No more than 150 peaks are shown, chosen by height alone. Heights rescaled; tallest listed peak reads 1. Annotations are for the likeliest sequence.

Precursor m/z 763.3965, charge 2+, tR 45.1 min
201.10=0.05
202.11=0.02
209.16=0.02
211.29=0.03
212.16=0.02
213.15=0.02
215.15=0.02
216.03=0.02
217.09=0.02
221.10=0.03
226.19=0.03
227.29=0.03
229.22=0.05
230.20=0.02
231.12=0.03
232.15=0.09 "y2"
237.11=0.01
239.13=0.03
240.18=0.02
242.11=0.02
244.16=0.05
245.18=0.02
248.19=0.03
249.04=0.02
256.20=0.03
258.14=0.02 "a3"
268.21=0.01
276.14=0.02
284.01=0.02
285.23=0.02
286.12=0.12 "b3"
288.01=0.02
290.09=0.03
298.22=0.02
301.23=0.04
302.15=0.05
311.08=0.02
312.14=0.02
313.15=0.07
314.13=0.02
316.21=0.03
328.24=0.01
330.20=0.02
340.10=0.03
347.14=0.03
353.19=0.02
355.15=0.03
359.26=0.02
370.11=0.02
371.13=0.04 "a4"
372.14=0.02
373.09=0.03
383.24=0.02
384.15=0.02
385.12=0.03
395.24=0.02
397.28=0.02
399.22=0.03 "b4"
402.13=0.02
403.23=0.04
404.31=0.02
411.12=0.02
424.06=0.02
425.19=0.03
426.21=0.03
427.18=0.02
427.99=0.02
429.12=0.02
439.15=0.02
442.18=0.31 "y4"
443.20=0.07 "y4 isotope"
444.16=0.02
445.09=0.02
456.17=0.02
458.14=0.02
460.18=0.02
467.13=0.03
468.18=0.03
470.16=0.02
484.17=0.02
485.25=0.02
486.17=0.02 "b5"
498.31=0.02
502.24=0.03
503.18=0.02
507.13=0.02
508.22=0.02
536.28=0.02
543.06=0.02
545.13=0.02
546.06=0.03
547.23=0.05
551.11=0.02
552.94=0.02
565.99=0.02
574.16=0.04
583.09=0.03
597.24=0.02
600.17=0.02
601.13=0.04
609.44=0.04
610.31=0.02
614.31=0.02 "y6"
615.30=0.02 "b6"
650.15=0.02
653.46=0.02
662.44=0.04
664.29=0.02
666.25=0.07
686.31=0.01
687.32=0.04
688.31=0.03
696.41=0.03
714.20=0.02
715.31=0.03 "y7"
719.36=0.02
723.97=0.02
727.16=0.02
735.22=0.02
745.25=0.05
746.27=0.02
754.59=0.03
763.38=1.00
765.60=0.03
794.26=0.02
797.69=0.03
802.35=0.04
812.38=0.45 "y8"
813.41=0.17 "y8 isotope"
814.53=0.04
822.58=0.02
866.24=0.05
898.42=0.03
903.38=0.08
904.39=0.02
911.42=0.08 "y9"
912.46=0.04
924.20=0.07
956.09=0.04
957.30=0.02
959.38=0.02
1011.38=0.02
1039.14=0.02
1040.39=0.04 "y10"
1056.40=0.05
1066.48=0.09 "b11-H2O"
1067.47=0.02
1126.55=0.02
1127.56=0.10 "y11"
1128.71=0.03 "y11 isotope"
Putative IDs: {"GIDLSQ(+0.98)VPTGDPLGR": 0.99}
Elemental formula: C65H108N18O24
Precursor error: +0.0 ppm
Share of listed intensity explained: 28%
Cleavages seen: 9 of 14
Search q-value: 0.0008
Source protein: Dihydrolipoyllysine-residue succinyltransferase component of 2-oxoglutarate dehydrogenase complex (odhB, P16263)
Location: 136-150
Precursor neutral mass: 1524.778 Da
Residues whose order the peaks leave open: G1-D3, G10-D11, P12-L13, G14-R15

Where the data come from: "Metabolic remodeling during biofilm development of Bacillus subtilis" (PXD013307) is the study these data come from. Species sampled: Bacillus subtilis subsp. subtilis NCIB 3610 = ATCC 6051 = DSM 10. Cell pellets lysed in 6 M guanidine HCl with heating, methanol precipitation, reduction/alkylation (TCEP/CAA) in urea, overnight trypsin digestion, Strata-X desalting; peptides analysed by nanoLC-MS/MS on Orbitrap instruments. The enzyme used for digestion was trypsin. Ions fragmented via HCD. Low-resolution MS/MS; allow 0.5 m/z on fragment masses.